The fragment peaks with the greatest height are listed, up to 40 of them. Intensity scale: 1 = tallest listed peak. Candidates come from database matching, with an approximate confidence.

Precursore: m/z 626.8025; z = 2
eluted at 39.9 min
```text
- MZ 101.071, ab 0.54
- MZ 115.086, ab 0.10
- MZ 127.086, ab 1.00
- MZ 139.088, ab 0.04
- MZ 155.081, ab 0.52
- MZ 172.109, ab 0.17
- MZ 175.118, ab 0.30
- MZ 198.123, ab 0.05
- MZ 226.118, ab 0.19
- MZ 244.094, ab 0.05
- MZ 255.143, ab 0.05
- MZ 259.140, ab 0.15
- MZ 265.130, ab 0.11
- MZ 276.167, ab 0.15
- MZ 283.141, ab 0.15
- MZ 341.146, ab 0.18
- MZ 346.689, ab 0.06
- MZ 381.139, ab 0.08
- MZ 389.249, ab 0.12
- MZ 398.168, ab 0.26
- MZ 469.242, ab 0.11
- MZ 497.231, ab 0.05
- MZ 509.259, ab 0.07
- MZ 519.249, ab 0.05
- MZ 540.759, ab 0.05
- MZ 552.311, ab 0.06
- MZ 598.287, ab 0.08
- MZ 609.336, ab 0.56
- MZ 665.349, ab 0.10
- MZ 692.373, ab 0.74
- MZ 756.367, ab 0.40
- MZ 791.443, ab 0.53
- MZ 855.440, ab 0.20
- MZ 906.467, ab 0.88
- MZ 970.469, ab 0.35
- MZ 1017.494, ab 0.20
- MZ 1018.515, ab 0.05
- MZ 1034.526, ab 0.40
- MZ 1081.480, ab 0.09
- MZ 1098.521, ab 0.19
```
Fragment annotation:
Q immonium: 101.071
a(2): 127.086
b(2): 155.081
y(1): 175.118
internal-PQ-CO: 198.123
internal-PQ: 226.118
internal-QD: 244.094
a(3): 255.143
y(2)-NH3: 259.140
b(3)-H2O: 265.130
y(2): 276.167
b(3): 283.141
internal-PQD: 341.146
b(4)-NH3: 381.139
y(3): 389.249
b(4): 398.168
a(5): 469.242
b(5): 497.231
y(9)-H2O 2+: 540.759
y(4): 552.311
y(10) 2+: 598.287
y(5): 609.336
y(6)-CH4SO: 692.373
y(6): 756.367
y(7)-CH4SO: 791.443
y(7): 855.440
y(8)-CH4SO: 906.467
y(8): 970.469
y(9)-CH4SO: 1034.526
y(9)-NH3: 1081.480
y(9): 1098.521
Candidate sequences:
* GPQDVM[Oxidation]GYITR | very strong
Modified residues: oxidation on M6 | Calculated monoisotopic mass: 1251.5918 Da | Intensity explained: 91% | Backbone bonds with an ion: 10 of 10 | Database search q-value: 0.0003 | Measured neutral mass: 1251.590 Da | Order not fixed by the main ion series: none

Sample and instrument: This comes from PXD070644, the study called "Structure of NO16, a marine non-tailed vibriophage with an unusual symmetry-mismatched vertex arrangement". The study covers Vibrio anguillarum and Elsinorevirus NO16. Conditions of this sample: strain: NO16; material: purified virions; extract: S-Trap trypsin digestion; genome: MH730557. Enzyme: trypsin. Tandem mass spectra were obtained on Orbitrap Exploris 240 by means of HCD fragmentation.